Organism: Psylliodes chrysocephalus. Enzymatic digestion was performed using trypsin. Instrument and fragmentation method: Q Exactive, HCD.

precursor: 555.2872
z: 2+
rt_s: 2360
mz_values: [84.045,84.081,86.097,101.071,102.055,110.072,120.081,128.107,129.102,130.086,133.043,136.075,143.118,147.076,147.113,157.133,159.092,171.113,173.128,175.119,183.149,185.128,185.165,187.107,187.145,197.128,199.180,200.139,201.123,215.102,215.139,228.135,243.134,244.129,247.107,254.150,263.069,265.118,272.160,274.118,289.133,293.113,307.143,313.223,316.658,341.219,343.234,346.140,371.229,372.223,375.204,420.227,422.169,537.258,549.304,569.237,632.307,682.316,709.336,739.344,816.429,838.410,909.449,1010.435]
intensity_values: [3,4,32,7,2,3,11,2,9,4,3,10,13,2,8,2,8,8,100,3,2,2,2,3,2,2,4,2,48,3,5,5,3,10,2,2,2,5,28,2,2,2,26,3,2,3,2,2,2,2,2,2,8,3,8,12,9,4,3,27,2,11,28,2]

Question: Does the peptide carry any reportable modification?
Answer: Yes, the peptide has carbamidomethylation on C9.

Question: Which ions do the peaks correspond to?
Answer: 84.081 = imm. K-NH3, 86.097 = imm. L/I, 120.081 = imm. F, 129.102 = y1-H2O, 130.086 = y1-NH3, 133.043 = imm. C(cam), 143.118 = internal VA-CO, 147.113 = y1, 171.113 = internal VA, 173.128 = a2, 201.123 = b2, 228.135 = internal AVG, 254.150 = b3-H2O, 272.160 = b3, 289.133 = y2-H2O, 307.143 = y2, 341.219 = internal AVGI, 343.234 = a4, 371.229 = b4, 422.169 = y3, 569.237 = y4, 682.316 = y5, 739.344 = y6, 838.410 = y7, 909.449 = y8

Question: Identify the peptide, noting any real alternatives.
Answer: TVAVGIFDC[Carbamidomethyl]K
P(correct): 0.99

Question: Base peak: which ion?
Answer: The signal at m/z 173.128 is annotated a2: the first 2 residues (TV), charge 1+, minus CO.

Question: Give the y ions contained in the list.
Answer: y1, y2, y3, y4, y5, y6, y7 and y8.

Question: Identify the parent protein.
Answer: Peptidase C45 hydrolase domain-containing protein (PSYICH_LOCUS11954, A0A9P0DAF0), residues 355 to 364.

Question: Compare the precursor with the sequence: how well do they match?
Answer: The error is +1.0 ppm, given a calculated m/z of 555.2866.